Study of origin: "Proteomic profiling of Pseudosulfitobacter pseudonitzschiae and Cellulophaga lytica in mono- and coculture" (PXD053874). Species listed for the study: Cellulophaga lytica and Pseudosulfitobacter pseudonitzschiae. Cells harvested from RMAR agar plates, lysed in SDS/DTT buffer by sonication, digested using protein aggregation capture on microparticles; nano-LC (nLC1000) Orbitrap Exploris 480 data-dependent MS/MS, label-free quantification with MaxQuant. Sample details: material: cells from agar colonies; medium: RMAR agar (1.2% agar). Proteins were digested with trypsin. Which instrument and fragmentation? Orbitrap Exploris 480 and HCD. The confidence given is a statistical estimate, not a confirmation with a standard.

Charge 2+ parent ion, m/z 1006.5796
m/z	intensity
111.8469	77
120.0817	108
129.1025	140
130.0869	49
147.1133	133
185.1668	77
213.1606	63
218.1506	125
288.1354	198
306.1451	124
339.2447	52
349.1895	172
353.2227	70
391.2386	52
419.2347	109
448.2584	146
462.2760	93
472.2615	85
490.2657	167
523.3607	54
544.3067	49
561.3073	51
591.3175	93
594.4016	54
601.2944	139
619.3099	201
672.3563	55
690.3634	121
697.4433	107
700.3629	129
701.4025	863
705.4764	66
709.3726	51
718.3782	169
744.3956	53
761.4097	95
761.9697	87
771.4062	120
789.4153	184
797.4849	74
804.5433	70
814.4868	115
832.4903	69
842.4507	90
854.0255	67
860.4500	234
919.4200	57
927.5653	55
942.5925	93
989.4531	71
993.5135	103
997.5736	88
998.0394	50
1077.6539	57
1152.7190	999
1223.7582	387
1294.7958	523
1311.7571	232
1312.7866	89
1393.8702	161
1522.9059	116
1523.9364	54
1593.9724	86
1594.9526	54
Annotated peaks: y1 +K (147.1133) | y2 +A (218.1506) | y3 +M (349.1895) | y4 +V (448.2584) | y7 +PGV (701.4025) | y8 +I (814.4868) | y9 +K (942.5925) | y11 +PI (1152.7190) | y12 +A (1223.7582) | y13 +A (1294.7958) | y14 +V (1393.8702) | y14^2 (697.4433) | y15 +E (1522.9059) | y15^2 (761.9697) | y16^2 +A (797.4849) | y17^2 +L (854.0255) | y18^2 +F (927.5653) | b3 +GTF (306.1451) | b4 +L (419.2347) | b5 +A (490.2657) | b6 +E (619.3099) | b7 +V (718.3782) | b8 +A (789.4153) | b9 +A (860.4500) | b13 (1311.7571) | b17^2 (832.4903) | y1-18 (129.1025) | y1-17 (130.0869) | b3-18 (288.1354) | b5-18 (472.2615) | b6-18 (601.2944) | b7-18 (700.3629) | b8-18 (771.4062) | b9-18 (842.4507) | a6 (591.3175) | parent-18^2 (997.5736) | imm F (120.0817)
Candidate: GTFLAEVAAPIKIPGVVMAK
Probability: 90%
Not ruled out: nothing close
Modified residues: none
Theoretical neutral mass: 2011.1540 Da
Precursor mass error: -4.6 ppm
Matched intensity: 79%
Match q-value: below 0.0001
Species: Cellulophaga lytica
Residues whose order the peaks leave open: G1-T2, P10-I11, P14-V16